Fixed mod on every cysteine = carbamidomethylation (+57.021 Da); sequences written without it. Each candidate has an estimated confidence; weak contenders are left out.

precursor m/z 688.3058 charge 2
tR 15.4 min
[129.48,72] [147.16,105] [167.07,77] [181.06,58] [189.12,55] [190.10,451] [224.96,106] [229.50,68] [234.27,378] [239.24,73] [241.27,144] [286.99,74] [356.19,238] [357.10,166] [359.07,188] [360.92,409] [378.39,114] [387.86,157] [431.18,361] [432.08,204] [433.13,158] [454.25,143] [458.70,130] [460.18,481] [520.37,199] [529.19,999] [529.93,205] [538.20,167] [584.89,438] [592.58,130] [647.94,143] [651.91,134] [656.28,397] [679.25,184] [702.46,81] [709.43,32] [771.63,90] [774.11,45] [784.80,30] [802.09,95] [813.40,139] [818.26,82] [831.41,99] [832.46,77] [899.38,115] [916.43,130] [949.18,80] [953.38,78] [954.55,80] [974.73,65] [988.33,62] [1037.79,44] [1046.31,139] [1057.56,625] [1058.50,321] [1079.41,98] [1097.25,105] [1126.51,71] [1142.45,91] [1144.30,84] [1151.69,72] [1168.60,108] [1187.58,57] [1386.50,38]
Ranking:
  (ac)-M(ox)EPEEKNPESK (0.99)
Formula: C56H90N14O24S
Calculated monoisotopic mass: 1374.5973 Da
From protein: Choline transporter-like protein 2 (slc44a2, A0A8M2BD93)
Residues: 1-11
Order not shown by the fragments: P3-E4, K6-N7, P8-E9
Peak assignments:
[129.48,72](unknown) [147.16,105](y1) [167.07,77](unknown) [181.06,58](unknown) [189.12,55](unknown) [190.10,451](b1) [224.96,106](unknown) [229.50,68](unknown) [234.27,378](y2) [239.24,73](unknown) [241.27,144](unknown) [286.99,74](unknown) [356.19,238](unknown) [357.10,166](unknown) [359.07,188](unknown) [360.92,409](unknown) [378.39,114](unknown) [387.86,157](unknown) [431.18,361](unknown) [432.08,204](unknown) [433.13,158](unknown) [454.25,143](unknown) [458.70,130](b7^2) [460.18,481](y4) [520.37,199](y9-18^2) [529.19,999](y9^2) [529.93,205](unknown) [538.20,167](unknown) [584.89,438](y10-18^2) [592.58,130](unknown) [647.94,143](unknown) [651.91,134](unknown) [656.28,397](b5-18) [679.25,184](precursor-18^2) [702.46,81](y6) [709.43,32](unknown) [771.63,90](unknown) [774.11,45](unknown) [784.80,30](unknown) [802.09,95](unknown) [813.40,139](y7-18) [818.26,82](unknown) [831.41,99](y7) [832.46,77](unknown) [899.38,115](b7-17) [916.43,130](b7) [949.18,80](unknown) [953.38,78](unknown) [954.55,80](unknown) [974.73,65](unknown) [988.33,62](unknown) [1037.79,44](unknown) [1046.31,139](unknown) [1057.56,625](y9) [1058.50,321](y9+i) [1079.41,98](unknown) [1097.25,105](unknown) [1126.51,71](unknown) [1142.45,91](b9) [1144.30,84](unknown) [1151.69,72](unknown) [1168.60,108](y10-18) [1187.58,57](unknown) [1386.50,38](unknown)

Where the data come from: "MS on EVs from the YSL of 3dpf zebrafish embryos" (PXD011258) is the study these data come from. The analysed material came from Danio rerio. Sample details: material: extracellular vesicles. The peptides result from digestion with trypsin. Acquired on LTQ Orbitrap with HCD. Fragment tolerance: 0.5 m/z.